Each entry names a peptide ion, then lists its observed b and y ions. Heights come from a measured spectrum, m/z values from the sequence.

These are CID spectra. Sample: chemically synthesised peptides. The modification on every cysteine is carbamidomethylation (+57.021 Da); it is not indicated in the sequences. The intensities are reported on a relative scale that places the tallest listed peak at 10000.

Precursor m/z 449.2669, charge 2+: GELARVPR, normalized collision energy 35
pic 175.119 / 721 = y1;
pic 187.071 / 763 = b2;
pic 264.150 / 156 = b5^2+;
pic 264.174 / 156 = y4^2+;
pic 272.172 / 1542 = y2;
pic 299.693 / 922 = y5^2+;
pic 300.155 / 922 = b3;
pic 356.235 / 10000 = y6^2+;
pic 362.211 / 49 = b7^2+;
pic 371.193 / 1503 = b4;
pic 371.240 / 1503 = y3;
pic 420.756 / 225 = y7^2+;
pic 527.294 / 1091 = b5;
pic 527.341 / 1091 = y4;
pic 598.378 / 630 = y5;
pic 626.362 / 1267 = b6;
pic 711.462 / 105 = y6;
pic 723.415 / 468 = b7

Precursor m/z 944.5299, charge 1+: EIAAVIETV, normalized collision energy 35
pic 314.171 / 243 = b3;
pic 348.177 / 49 = y3;
pic 385.208 / 521 = b4;
pic 461.261 / 287 = y4;
pic 484.277 / 4019 = b5;
pic 560.329 / 555 = y5;
pic 597.361 / 4500 = b6;
pic 631.366 / 494 = y6;
pic 702.403 / 704 = y7;
pic 726.403 / 6807 = b7;
pic 815.487 / 5 = y8;
pic 827.451 / 10000 = b8

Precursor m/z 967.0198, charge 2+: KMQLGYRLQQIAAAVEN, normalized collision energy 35
pic 361.172 / 153 = y3;
pic 388.201 / 32 = b3;
pic 432.209 / 136 = y4;
pic 495.781 / 97 = b8^2+;
pic 501.285 / 158 = b4;
pic 503.246 / 255 = y5;
pic 558.307 / 333 = b5;
pic 559.811 / 195 = b9^2+;
pic 574.283 / 498 = y6;
pic 606.838 / 176 = y11^2+;
pic 680.382 / 1082 = b11^2+;
pic 687.367 / 887 = y7;
pic 688.370 / 639 = y12^2+;
pic 715.900 / 1152 = b12^2+;
pic 721.370 / 626 = b6;
pic 751.419 / 3655 = b13^2+;
pic 773.423 / 1056 = y14^2+;
pic 786.938 / 7236 = b14^2+;
pic 815.426 / 680 = y8;
pic 836.472 / 10000 = b15^2+;
pic 837.452 / 2424 = y15^2+;
pic 877.471 / 1356 = b7;
pic 900.993 / 8872 = b16^2+;
pic 943.484 / 441 = y9